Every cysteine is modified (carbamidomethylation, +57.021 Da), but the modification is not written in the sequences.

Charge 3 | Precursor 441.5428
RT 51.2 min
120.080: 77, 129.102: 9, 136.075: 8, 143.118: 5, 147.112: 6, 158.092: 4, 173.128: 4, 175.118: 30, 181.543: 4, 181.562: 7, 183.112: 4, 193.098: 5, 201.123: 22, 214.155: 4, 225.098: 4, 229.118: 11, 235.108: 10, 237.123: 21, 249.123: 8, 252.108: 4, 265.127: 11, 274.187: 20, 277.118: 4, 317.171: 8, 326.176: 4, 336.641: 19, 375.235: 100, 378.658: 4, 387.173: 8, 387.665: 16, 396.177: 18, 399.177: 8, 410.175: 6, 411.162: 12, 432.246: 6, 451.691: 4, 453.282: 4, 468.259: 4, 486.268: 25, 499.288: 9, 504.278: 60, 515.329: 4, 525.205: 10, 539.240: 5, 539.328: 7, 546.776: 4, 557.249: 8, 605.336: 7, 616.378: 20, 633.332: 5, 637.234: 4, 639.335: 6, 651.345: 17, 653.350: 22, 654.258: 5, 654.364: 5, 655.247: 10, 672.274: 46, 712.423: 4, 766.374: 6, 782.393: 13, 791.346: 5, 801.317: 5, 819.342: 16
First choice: FNHSADFETVR, probability 0.99
Elemental formula: C58H83N17O19; Calculated mass: 1321.6051 Da; Share of listed intensity explained: 66%; Backbone bonds with an ion: 7 of 10; Cleavage: one end was not made by the enzyme
Matched peaks:
120.080: 77 "imm. F", 129.102: 9 "unknown", 136.075: 8 "unknown", 143.118: 5 "unknown", 147.112: 6 "unknown", 158.092: 4 "y1-NH3", 173.128: 4 "internal TV-CO", 175.118: 30 "y1", 181.543: 4 "unknown", 181.562: 7 "unknown", 183.112: 4 "internal TV-H2O", 193.098: 5 "unknown", 201.123: 22 "internal TV", 214.155: 4 "unknown", 225.098: 4 "internal HS", 229.118: 11 "unknown", 235.108: 10 "unknown", 237.123: 21 "unknown", 249.123: 8 "internal FE-CO", 252.108: 4 "internal NH", 265.127: 11 "unknown", 274.187: 20 "y2", 277.118: 4 "internal FE", 317.171: 8 "y5-H2O++", 326.176: 4 "y5++", 336.641: 19 "b6++", 375.235: 100 "y3", 378.658: 4 "unknown", 387.173: 8 "unknown", 387.665: 16 "unknown", 396.177: 18 "unknown", 399.177: 8 "b3", 410.175: 6 "b7++", 411.162: 12 "internal HSAD", 432.246: 6 "unknown", 451.691: 4 "unknown", 453.282: 4 "unknown", 468.259: 4 "unknown", 486.268: 25 "y4-H2O", 499.288: 9 "unknown", 504.278: 60 "y4", 515.329: 4 "unknown", 525.205: 10 "unknown", 539.240: 5 "b5-H2O", 539.328: 7 "unknown", 546.776: 4 "unknown", 557.249: 8 "b5", 605.336: 7 "unknown", 616.378: 20 "unknown", 633.332: 5 "y5-H2O", 637.234: 4 "unknown", 639.335: 6 "unknown", 651.345: 17 "y5", 653.350: 22 "unknown", 654.258: 5 "b6-H2O", 654.364: 5 "unknown", 655.247: 10 "b6-NH3", 672.274: 46 "b6", 712.423: 4 "unknown", 766.374: 6 "y6", 782.393: 13 "unknown", 791.346: 5 "a7", 801.317: 5 "unknown", 819.342: 16 "b7"

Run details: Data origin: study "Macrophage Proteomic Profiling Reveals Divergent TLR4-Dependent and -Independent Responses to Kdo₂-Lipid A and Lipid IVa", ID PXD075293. The specimen is from Mus musculus. Sample conditions: strain: immortalized bone-marrow-derived macrophages (iBMDM); material: cells; genotype: wild type; treatment: Pam3CSK4 priming then transfected Kdo2-lipid A (double stimulation); time: 6 h priming then 24 h transfection. The protease here was trypsin. Recorded with HCD fragmentation (instrument: LTQ Orbitrap Elite).